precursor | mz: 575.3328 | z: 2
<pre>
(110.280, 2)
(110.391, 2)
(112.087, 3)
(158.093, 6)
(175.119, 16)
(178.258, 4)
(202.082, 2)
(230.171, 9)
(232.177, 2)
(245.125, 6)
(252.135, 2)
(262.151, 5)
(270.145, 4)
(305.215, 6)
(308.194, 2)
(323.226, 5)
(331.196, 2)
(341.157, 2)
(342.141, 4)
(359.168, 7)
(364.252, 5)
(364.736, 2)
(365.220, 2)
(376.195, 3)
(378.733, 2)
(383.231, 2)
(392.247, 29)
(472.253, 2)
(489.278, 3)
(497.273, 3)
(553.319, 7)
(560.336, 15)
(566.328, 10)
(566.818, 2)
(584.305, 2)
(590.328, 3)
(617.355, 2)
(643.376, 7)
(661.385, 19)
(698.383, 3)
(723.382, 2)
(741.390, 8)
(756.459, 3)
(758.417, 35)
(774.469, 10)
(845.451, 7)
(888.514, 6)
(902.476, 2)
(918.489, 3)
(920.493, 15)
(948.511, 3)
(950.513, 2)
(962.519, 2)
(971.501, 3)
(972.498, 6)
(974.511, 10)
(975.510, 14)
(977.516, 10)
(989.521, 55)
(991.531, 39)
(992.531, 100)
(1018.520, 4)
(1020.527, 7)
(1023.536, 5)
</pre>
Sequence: [TMTpro]-SPATLNSR
Probability: 99%
Other candidates: none in contention
Elemental formula: C42[13C]7H85N13[15N]2O16
Theoretical neutral mass: 1148.6474 Da
Precursor mass error: +3.1 ppm
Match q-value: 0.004
Protein: Trypsin (P00761)
Measured neutral mass: 1148.651 Da
Stretches of unproven order: P2-A3
Fragment assignments: 112.087 immonium R-NH3, 158.093 y(1)-NH3, 175.119 y(1), 245.125 y(2)-NH3, 252.135 internal PAT-H2O, 262.151 y(2), 270.145 internal PAT, 305.215 whole tag, 359.168 y(3)-NH3, 364.252 a(1), 376.195 y(3), 383.231 internal PATL, 392.247 b(1), 472.253 y(4)-NH3, 489.278 y(4), 497.273 internal PATLN, 560.336 b(3), 566.328 precursor-H2O++, 566.818 precursor-NH3++, 584.305 internal PATLNS, 590.328 y(5), 643.376 b(4)-H2O, 661.385 b(4), 741.390 y(7)-NH3, 756.459 b(5)-H2O, 758.417 y(7), 774.469 b(5), 888.514 b(6)

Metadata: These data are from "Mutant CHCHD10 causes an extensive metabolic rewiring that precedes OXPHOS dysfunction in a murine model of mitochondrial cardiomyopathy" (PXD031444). The sample under study is from Mus musculus. Recorded for this sample: material: heart. Proteolysis: trypsin. Instrument: Orbitrap Fusion Lumos, HCD.